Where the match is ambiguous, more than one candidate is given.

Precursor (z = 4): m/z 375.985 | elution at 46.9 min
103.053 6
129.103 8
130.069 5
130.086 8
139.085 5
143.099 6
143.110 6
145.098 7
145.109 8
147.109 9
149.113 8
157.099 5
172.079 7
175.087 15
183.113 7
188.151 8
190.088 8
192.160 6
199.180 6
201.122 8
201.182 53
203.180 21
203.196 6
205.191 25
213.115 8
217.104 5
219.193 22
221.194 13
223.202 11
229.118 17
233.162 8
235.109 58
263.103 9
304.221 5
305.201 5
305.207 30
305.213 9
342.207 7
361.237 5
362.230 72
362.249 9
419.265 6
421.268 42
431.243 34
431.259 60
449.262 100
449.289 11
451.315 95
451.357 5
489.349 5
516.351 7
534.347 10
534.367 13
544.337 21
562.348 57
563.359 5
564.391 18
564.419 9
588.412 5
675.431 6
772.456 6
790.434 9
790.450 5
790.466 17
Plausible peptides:
#1 (itraq8)-GSLLDFLK(itraq8) (near certain)
Elemental formula: C56[13C]14H117N15[15N]2O18
Explained intensity: 53%
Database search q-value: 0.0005
Precursor neutral mass: 1499.911 Da
What each peak is: 451.315 -> y1, 564.391 -> y2, 362.230 -> b1, 449.262 -> b2, 562.348 -> b3, 675.431 -> b4, 790.466 -> b5, 431.259 -> b2-H2O, 544.337 -> b3-H2O, 772.456 -> b5-H2O, 421.268 -> a2, 534.347 -> a3, 183.113 -> SL-H2O internal, 201.122 -> SL internal, 229.118 -> LD internal, 263.103 -> DF internal, 305.207 -> cleaved tag

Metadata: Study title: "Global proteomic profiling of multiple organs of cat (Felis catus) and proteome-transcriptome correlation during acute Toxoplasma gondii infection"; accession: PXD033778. In terms of species, the sample is from Felis catus. Experimental condition: time: 7 days post-infection. Protein cleavage by trypsin. Instrument = TripleTOF 5600.